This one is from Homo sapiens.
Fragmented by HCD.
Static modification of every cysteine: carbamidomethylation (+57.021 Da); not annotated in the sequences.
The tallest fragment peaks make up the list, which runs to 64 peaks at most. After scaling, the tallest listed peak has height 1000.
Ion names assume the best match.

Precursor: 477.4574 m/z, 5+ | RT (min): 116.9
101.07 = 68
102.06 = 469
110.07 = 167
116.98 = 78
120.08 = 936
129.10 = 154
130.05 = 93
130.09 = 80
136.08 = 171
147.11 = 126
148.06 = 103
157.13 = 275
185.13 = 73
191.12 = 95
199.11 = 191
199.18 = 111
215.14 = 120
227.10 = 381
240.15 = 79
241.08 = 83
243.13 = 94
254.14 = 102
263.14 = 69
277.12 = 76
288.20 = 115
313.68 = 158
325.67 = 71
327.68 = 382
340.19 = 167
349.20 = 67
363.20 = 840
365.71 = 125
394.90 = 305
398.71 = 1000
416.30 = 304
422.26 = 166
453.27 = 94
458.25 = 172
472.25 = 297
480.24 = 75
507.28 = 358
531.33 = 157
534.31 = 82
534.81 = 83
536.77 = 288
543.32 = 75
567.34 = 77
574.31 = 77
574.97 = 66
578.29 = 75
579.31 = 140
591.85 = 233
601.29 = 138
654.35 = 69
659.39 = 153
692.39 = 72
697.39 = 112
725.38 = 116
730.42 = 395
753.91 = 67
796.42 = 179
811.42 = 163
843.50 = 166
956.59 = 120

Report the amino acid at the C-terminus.
Lysine, written K.

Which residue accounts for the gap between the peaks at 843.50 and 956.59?
It works out to 113.09, which fits leucine or isoleucine (L/I) (residue mass 113.08).

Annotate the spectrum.
147.11	y1 +K
416.30	y3 +IR
531.33	y4 +D
659.39	y5 +Q
730.42	y6 +A
365.71	y6(2+)
843.50	y7 +L
422.26	y7(2+)
956.59	y8 +L
543.32	y9(2+) +E
591.85	y10(2+) +P
394.90	y10(3+)
507.28	b5
254.14	b5(2+)
654.35	b6 +F
327.68	b6(2+)
725.38	b7 +A
363.20	b7(2+)
796.42	b8 +A
398.71	b8(2+)
472.25	b9(2+) +F
536.77	b10(2+) +E
601.29	b11(2+) +E
129.10	y1-H2O
130.09	y1-NH3
534.31	y9-H2O(2+)
120.08	b2-NH3(2+)
697.39	a7
157.13	internal LA-CO
185.13	internal LA
199.11	internal EP-CO
215.14	internal EL-CO
227.10	internal EP
243.13	internal EL
277.12	internal FE
340.19	internal PEL
453.27	internal PELL
101.07	imm. Q
102.06	imm. E
110.07	imm. H
534.81	y9-H2O(2+) isotope

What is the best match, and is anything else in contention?
VRGGHFAAFEEPELLAQDIRK
Reliability: secure

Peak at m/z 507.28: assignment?
m/z 507.28 is labelled b5, which refers to the first 5 residues (VRGGH), charge 1+.

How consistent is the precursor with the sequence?
m/z calculated: 477.4562. Resulting error: +2.6 ppm.

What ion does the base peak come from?
Ion b8(2+) is the peak at m/z 398.71: the first 8 residues (VRGGHFAA), charge 2+.

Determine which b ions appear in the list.
b5, b6, b7, b8, b9, b10 and b11.